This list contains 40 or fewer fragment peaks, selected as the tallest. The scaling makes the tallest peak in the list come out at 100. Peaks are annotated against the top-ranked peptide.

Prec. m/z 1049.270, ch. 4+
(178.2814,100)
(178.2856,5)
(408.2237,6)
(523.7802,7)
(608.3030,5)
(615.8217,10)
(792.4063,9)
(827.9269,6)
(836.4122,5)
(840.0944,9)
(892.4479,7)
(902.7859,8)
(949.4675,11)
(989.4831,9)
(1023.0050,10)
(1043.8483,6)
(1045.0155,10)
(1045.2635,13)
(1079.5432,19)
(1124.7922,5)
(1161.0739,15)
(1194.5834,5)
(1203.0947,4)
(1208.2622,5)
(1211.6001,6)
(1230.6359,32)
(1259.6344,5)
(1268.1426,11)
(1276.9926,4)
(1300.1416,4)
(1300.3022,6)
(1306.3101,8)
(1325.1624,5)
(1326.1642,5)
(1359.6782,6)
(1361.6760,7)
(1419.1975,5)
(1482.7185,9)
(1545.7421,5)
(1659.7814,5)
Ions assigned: 408.2237 y3 +FNK, 608.3030 y5 +EA, 836.4122 y7 +EV, 523.7802 y9^2 +PI, 1230.6359 y11 +PS, 615.8217 y11^2, 1359.6782 y12 +E, 1545.7421 y14 +GE, 1659.7814 y15 +N, 792.4063 b14^2, 827.9269 b15^2 +A, 892.4479 b16^2 +E, 949.4675 b17^2 +N, 1023.0050 b18^2 +F, 1079.5432 b19^2 +L, 1161.0739 b20^2 +Y, 1211.6001 b21^2 +T, 1268.1426 b22^2 +L, 1325.1624 b23^2 +N, 902.7859 b24^3 +G, 1482.7185 b26^2 +EE, 1203.0947 b21-NH3^2, 1259.6344 b22-NH3^2, 1045.0155 p-NH3^4, 1045.2635 p-NH3^4 13C
Best hit: KGLEPVEPREDYGIAENFLYTLNGEEPSPIEVEAFNK (90%)
Modifications: none
Molecular formula: C189H285N45O63
Theoretical neutral mass: 4193.0481 Da
Matched intensity: 55%
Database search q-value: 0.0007
From protein: Citrate synthase 2 (citZ, P39120)
Residues: 139-175
Species: Bacillus subtilis
Neutral mass: 4193.051 Da
Residues whose order the peaks leave open: K1-I14, P27-S28, P29-I30, E31-V32, E33-A34, F35-K37

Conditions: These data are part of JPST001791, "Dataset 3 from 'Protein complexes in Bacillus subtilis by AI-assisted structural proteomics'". The sample was taken from Bacillus subtilis subsp. subtilis str. 168. Cells crosslinked in suspension with DSSO, lysed; soluble proteome fractionated by protein SEC into pools; tryptic digestion; crosslinked peptides enriched by SCX and separated by peptide SEC; Orbitrap Fusion Lumos or Q Exactive HF LC-MS/MS. Recorded for this sample: strain: 168; material: cells, soluble proteome; treatment: in-cell crosslinking with DSSO; extract: crosslinked peptides enriched by cation exchange and size exclusion chromatography. Enzyme: trypsin. Spectrometer: Orbitrap Fusion Lumos.